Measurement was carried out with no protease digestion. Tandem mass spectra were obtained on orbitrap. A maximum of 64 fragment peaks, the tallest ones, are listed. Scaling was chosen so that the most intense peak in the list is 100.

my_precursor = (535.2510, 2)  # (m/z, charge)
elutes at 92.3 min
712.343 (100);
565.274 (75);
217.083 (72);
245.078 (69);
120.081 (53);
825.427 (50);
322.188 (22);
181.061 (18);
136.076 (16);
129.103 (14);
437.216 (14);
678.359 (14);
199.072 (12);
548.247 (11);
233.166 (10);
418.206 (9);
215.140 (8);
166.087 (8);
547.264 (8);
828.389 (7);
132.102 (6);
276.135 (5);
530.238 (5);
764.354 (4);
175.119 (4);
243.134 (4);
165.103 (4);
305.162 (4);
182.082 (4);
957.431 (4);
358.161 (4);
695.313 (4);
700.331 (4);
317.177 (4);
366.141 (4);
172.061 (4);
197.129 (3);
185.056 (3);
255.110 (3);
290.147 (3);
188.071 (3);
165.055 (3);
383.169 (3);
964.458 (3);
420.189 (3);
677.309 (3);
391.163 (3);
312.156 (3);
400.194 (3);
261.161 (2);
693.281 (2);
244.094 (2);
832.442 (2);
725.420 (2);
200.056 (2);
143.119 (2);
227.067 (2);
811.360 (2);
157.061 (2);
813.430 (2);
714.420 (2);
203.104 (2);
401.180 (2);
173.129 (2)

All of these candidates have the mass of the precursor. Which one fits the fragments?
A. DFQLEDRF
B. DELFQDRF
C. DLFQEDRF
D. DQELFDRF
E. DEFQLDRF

Candidate B.

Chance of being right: 99%
Ion assignments: 120.081: imm(F), 166.087: y1, 215.140: int. EL-CO, 217.083: a2, 227.067: b2-H2O, 233.166: int. LF-CO, 243.134: int. EL, 244.094: int. QD, 245.078: b2, 261.161: int. LF, 276.135: int. FQ, 305.162: y2-NH3, 322.188: y2, 358.161: b3, 391.163: int. FQD, 400.194: int. QDR, 420.189: y3-NH3, 437.216: y3, 547.264: y4-H2O, 548.247: y4-NH3, 565.274: y4, 695.313: y5-NH3, 712.343: y5, 825.427: y6